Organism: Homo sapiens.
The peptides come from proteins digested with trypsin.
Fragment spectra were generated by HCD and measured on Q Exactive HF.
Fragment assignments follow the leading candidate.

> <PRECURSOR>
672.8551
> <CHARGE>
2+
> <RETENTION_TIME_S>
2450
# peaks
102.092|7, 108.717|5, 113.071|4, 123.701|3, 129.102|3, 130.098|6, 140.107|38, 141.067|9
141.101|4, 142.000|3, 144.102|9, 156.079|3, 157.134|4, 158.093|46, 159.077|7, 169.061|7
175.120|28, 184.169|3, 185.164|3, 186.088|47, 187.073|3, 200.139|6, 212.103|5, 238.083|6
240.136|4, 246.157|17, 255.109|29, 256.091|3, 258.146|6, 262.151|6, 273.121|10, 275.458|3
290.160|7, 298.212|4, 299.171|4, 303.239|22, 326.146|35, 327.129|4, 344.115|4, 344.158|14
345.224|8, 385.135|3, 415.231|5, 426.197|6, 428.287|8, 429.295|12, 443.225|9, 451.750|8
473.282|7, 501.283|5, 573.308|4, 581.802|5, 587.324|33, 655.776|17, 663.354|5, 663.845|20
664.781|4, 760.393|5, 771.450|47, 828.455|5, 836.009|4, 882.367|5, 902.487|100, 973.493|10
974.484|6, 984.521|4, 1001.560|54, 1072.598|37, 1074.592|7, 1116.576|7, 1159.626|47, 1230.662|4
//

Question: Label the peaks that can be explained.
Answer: 141.067 is AS-H2O internal, 158.093 is a2, 159.077 is AS internal, 169.061 is b2-NH3, 175.120 is y1, 186.088 is b2, 240.136 is SAV-H2O internal, 246.157 is y2, 255.109 is b3-H2O, 256.091 is b3-NH3, 258.146 is SAV internal, 273.121 is b3, 299.171 is K(prop)N internal, 326.146 is b4-H2O, 327.129 is b4-NH3, 344.158 is b4, 345.224 is y3, 415.231 is a5, 426.197 is b5-NH3, 443.225 is b5, 451.750 is y7^2+, 473.282 is y4, 501.283 is y8^2+, 587.324 is y5, 771.450 is y6, 902.487 is y7, 1001.560 is y8, 1072.598 is y9, 1159.626 is y10, 1230.662 is y11

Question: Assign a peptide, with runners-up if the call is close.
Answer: NASAVMK(prop)NQVAR - high, 90%

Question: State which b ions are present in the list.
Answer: b2, b3, b4 and b5.

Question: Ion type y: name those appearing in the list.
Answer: y1, y2, y3, y4, y5, y6, y7, y8, y9, y10 and y11.

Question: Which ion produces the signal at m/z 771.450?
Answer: The ion y6 accounts for m/z 771.450: the last 6 residues (KNQVAR), charge 1+.